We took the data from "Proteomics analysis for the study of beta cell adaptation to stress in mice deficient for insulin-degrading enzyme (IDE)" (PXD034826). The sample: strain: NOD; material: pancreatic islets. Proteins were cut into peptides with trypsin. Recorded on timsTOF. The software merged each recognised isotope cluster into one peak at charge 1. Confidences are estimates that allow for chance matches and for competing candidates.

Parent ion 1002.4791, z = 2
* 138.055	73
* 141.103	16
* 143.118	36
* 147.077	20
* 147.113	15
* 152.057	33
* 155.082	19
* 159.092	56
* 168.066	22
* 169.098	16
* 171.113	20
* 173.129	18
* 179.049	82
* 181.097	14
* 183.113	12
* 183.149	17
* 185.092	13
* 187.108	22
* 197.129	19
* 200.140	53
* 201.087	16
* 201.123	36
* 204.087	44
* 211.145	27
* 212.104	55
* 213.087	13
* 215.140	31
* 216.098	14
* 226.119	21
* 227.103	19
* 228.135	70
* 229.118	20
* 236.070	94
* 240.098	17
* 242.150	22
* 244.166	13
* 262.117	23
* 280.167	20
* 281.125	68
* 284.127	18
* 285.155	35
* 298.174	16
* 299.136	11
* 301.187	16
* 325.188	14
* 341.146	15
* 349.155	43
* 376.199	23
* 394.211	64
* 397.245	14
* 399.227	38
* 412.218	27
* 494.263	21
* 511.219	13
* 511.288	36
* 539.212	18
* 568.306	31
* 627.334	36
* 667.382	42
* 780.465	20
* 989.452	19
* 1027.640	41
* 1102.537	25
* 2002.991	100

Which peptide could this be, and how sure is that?
NPSIVGVLC(cam)TDSQGLNLGC(cam)
Probability correct: 99%

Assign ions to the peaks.
ion	m/z
y1	179.049
y2	236.070
y3	349.155
b2	212.104
b3	299.136
b4	412.218
b5	511.288
b6	568.306
b7	667.382
b8	780.465
b3-H2O	281.125
b4-H2O	394.211
b5-NH3	494.263
int GLN	285.155
int PSIV	397.245

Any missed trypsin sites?
There are none.

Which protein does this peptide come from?
Ragulator complex protein LAMTOR5 (Lamtor5, Q9D1L9), residues 15 to 33.

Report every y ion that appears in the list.
y1, y2 and y3.

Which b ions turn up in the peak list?
b2, b3, b4, b5, b6, b7 and b8.